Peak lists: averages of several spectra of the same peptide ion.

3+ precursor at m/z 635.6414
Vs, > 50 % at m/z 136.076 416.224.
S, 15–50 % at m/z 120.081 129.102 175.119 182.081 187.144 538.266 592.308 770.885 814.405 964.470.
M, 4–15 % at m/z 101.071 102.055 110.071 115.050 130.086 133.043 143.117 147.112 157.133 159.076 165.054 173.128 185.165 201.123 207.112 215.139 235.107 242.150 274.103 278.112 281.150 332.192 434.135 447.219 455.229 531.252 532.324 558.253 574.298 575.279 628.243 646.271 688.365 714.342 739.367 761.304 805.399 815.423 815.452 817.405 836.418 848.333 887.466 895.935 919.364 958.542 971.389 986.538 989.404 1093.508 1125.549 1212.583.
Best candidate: (+43.01)-AYSGVRPLVASDDDPSGR
Certainty: 0.99
Also possible: none
PTMs: carbamylation on the N-terminus | Chemical formula: C79H125N25O30 | Bonds covered: 11 of 17
Fragment ions:
b1 115.050
immonium Y 136.076
internal AS 159.076
y1 175.119
internal ASD 274.103
b2 278.112
y4 416.224
y5 531.252
y6 646.271
y7 761.304
y15++ 770.885
y16-H2O++ 805.399
y16++ 814.405
y8 848.333
b8 887.466
y17++ 895.935
y9 919.364
a9 958.542
b9 986.538

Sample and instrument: The biological material was derived from Escherichia coli. Fragmentation: HCD.